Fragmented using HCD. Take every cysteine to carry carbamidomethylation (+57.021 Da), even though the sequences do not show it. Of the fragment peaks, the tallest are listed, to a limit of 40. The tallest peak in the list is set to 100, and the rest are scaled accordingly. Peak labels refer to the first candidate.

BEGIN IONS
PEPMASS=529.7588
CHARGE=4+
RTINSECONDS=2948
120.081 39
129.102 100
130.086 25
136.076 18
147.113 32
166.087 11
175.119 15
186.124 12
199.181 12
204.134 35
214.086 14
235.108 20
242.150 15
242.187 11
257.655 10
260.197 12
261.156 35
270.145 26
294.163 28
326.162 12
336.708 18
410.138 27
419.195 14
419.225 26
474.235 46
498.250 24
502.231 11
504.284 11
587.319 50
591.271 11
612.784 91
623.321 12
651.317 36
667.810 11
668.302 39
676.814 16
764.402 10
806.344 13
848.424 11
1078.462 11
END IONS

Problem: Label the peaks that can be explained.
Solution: y1 +K 147.113 | y2 +G 204.134 | y3 +G 261.156 | y5 +GT 419.225 | y7 +GD 591.271 | y9 +TR 848.424 | y10++ +F 498.250 | y13++ +GGD 612.784 | y14++ +Q 676.814 | b2 +IK 242.187 | b4 +DF 504.284 | b5 +M[Oxidation] 651.317 | b5++ 326.162 | b6 +I 764.402 | y1-H2O 129.102 | y1-NH3 130.086 | y2-H2O 186.124 | y14-H2O++ 667.810 | b5-CH4SO 587.319 | a5 623.321 | int(IQ) 242.150 | int(DFM[Oxidation]) 410.138 | F immonium 120.081

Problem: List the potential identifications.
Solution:
1. IKDFM[Oxidation]IQGGDFTRGDGTGGK (confidence 99%)

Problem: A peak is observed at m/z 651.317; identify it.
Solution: The ion b5 accounts for m/z 651.317: the first 5 residues (IKDFM), charge 1+.

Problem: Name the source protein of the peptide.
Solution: Peptidyl-prolyl cis-trans isomerase B (PPIB, P23284), residues 97 to 116.

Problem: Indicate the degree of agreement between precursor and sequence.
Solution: Error in ppm: +0.3 (calculated m/z 529.7587).

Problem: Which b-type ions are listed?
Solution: b2, b4, b5 and b6.